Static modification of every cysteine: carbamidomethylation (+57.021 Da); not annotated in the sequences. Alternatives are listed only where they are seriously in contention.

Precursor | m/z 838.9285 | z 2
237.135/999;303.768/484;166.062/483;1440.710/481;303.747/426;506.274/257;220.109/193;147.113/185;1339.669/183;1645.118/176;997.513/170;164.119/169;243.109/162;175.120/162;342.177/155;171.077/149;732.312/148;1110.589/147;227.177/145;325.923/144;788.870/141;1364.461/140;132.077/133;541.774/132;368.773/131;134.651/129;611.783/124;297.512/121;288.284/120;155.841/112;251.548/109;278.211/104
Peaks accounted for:
y1 175.120
b2 237.135
y4 506.274
y8 997.513
y9 1110.589
b12 1339.669
y12 1440.710
Match: VHTNDIYQVTPAYR
Confidence in the match: fairly high, 90%
PTMs: none; Bonds covered: 6 of 13; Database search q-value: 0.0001; Organism: Equus caballus; Precursor neutral mass: 1675.842 Da

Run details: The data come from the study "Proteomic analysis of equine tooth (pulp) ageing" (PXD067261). The sample material stems from Equus caballus. Digestion protease: trypsin. Acquisition instrument: Q Exactive HF.